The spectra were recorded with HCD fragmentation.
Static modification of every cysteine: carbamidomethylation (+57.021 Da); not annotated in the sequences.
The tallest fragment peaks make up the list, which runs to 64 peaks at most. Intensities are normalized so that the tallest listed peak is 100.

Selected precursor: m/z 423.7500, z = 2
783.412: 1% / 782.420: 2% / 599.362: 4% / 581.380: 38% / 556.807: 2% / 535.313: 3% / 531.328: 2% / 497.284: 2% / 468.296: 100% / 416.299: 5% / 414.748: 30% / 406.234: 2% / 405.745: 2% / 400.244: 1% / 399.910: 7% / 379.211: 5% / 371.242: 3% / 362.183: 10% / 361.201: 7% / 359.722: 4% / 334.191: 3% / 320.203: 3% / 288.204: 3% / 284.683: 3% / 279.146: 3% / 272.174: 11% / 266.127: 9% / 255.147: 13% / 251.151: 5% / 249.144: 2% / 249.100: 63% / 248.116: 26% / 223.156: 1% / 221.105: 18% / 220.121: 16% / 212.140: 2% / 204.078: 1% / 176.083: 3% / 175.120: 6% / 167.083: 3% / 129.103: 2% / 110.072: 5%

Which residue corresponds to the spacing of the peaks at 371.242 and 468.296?
The step is 97.054; proline (P) has residue mass 97.053 and matches it.

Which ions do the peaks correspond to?
175.120 → y1 +R
272.174 → y2 +P
371.242 → y3 +V
468.296 → y4 +P
581.380 → y5 +L
359.722 → y6²⁺ +H
266.127 → b2 +QH
379.211 → b3 +L
255.147 → y2-NH3
248.116 → b2-H2O
249.100 → b2-NH3
361.201 → b3-H2O
362.183 → b3-NH3
414.748 → p-H2O²⁺
223.156 → int. HL-CO
251.151 → int. HL
110.072 → immonium H

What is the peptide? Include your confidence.
QHLPVPR
Estimated confidence: 90%
Runners-up: nothing close

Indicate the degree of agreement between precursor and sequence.
Calculated m/z: 423.7509; error: -2.0 ppm.